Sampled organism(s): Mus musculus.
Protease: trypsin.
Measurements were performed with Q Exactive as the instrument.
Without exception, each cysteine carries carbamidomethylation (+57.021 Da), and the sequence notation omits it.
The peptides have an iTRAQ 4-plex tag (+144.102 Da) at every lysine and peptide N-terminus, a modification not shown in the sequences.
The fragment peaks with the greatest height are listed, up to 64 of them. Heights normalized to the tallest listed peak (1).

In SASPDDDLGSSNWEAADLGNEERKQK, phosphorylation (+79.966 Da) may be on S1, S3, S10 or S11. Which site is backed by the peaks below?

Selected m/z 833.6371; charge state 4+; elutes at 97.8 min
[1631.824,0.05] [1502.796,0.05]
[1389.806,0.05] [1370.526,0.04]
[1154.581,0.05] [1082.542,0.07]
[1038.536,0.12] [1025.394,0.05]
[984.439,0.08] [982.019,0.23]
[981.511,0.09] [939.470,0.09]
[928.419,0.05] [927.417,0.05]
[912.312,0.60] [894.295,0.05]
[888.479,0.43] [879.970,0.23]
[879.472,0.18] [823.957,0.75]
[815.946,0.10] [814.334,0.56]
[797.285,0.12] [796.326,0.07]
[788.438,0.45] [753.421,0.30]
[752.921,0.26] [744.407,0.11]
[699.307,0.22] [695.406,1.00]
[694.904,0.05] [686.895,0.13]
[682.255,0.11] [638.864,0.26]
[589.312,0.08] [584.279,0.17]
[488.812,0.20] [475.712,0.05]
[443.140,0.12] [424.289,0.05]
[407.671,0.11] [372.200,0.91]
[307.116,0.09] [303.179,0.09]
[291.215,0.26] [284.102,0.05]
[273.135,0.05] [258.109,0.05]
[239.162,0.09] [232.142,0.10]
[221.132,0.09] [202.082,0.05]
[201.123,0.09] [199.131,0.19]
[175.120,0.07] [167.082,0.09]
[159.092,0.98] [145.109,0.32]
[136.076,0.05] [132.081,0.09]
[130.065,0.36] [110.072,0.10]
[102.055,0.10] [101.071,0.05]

ion(s): b1 at 232.142 and b2 at 303.179 | fits: S3 | does not fit: S1. Ion evidence (b5 at 682.255, b6 at 797.285 and b7 at 912.312) fits S3, not S10. Looking at b5 at 682.255, b6 at 797.285 and b7 at 912.312, the match is with S3, not with S11. With the modification at S3, the peptide reads SAS[Phospho]PDDDLGSSNWEAADLGNEERKQK.

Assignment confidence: 0.90
Fragment assignments: 101.071: immonium Q, 102.055: immonium E, 145.109: tag ion, 159.092: immonium W, 202.082: SN internal, 232.142: b1, 258.109: AAD internal, 291.215: y1, 303.179: b2, 372.200: b3-H3PO4, 424.289: y4^2, 443.140: PDDD internal, 488.812: y5^2, 584.279: b5-H3PO4, 638.864: y8^2, 682.255: b5, 686.895: y9-NH3^2, 695.406: y9^2, 699.307: b6-H3PO4, 744.407: y10-NH3^2, 752.921: y10^2, 753.421: y10^2 isotope, 788.438: y11^2, 797.285: b6, 814.334: b7-H3PO4, 823.957: y12^2, 879.472: y13-H2O^2, 879.970: y13-NH3^2, 888.479: y13^2, 894.295: b7-H2O, 912.312: b7, 927.417: b8-H3PO4, 928.419: b8-H3PO4 isotope, 981.511: y14^2, 984.439: b9-H3PO4, 1025.394: b8, 1038.536: y15^2, 1370.526: b12, 1389.806: y9